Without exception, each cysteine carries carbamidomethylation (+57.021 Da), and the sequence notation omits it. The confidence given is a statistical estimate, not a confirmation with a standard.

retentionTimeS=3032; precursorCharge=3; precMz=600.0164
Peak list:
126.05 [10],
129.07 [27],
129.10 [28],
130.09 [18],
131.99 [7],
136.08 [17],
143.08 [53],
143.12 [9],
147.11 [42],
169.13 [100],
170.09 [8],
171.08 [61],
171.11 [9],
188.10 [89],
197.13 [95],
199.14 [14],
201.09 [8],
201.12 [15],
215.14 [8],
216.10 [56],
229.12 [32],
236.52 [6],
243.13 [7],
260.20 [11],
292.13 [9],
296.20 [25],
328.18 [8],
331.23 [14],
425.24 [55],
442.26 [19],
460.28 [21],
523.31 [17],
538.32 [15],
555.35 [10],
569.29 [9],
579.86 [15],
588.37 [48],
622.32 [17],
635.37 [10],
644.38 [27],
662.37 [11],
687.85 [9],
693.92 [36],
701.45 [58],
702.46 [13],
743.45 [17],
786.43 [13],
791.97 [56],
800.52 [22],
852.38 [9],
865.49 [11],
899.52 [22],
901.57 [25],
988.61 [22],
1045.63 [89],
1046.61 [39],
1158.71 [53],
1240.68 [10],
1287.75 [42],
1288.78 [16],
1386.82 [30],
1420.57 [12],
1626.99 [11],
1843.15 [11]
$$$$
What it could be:
1) NTPVVELGSTVIKEAIK, 99%
Modifications: none | Molecular formula: C80H140N20O26 | Explained intensity: 77% | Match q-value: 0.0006 | From protein: Acetyl-CoA acetyltransferase (HMP0721_1667, E6MHW2) | Stretches of unproven order: N1-T2
Assignments: y_1-H2O = 129.10, y_1-NH3 = 130.09, internal-LG-CO = 143.12, y_1 = 147.11, internal-PV-CO = 169.13, internal-LG = 171.11, a_2 = 188.10, internal-PV = 197.13, internal-VV = 199.14, internal-EA = 201.09, internal-TV = 201.12, internal-EL-CO = 215.14, b_2 = 216.10, internal-VE = 229.12, internal-EL = 243.13, y_2 = 260.20, internal-PVV = 296.20, internal-VVE = 328.18, y_3 = 331.23, internal-PVVE = 425.24, y_4-H2O = 442.26, y_4 = 460.28, y_10++ = 523.31, internal-PVVEL = 538.32, y_11++ = 579.86, y_5 = 588.37, b_6-H2O = 622.32, y_12-H2O++ = 635.37, y_12++ = 644.38, y_13++ = 693.92, y_6 = 701.45, y_14++ = 743.45, y_15++ = 791.97, y_7 = 800.52, parent++ = 899.52, y_8 = 901.57, y_9 = 988.61, y_10 = 1045.63, y_11 = 1158.71, y_12 = 1287.75, y_13 = 1386.82

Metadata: Species in the dataset: Anaerostipes caccae and Pseudoramibacter alactolyticus. Sample conditions: material: cells; time: mid-exponential phase. The enzyme used for digestion was trypsin. Peptides were fragmented with HCD and the spectra were recorded on Q Exactive.